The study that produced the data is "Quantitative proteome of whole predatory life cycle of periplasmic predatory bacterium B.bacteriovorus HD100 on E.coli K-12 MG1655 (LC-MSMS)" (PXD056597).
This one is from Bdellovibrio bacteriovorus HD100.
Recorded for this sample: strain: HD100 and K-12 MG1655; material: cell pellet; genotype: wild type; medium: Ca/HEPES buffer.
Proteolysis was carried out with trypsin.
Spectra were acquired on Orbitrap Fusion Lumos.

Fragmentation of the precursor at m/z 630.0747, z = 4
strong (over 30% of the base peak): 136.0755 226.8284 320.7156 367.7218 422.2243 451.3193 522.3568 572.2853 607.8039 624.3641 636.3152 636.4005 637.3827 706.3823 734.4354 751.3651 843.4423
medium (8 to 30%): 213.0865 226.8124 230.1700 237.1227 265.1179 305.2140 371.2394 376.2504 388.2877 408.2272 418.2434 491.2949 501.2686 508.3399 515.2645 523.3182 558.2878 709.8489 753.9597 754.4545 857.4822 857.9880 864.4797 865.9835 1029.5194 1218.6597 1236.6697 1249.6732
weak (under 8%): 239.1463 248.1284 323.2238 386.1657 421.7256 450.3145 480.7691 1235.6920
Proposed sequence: (tmtpro)-WTNHWNAGFTYTPDAK(tmtpro)
Reliability: 99%
Next best: none close
Molecular formula: C105[13C]14H167N25[15N]4O31
Theoretical neutral mass: 2516.2734 Da
Matched intensity: 59%
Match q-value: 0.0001
Source protein: Transporter (Bd0260, Q6MR39)
Observed mass: 2516.270 Da
Labelled peaks:
ion	m/z
y1	451.32
y2	522.36
y3	637.38
y4	734.44
y4++	367.72
y5++	418.24
b1	491.29
b3	706.38
b4	843.44
b4++	422.22
b5	1029.52
b5++	515.26
b6++	572.29
b7++	607.80
b8++	636.32
b9++	709.85
b10-H2O++	751.37
int PD	213.09
int TY-CO	237.12
int TY	265.12
immonium Y	136.08
tag ion	305.21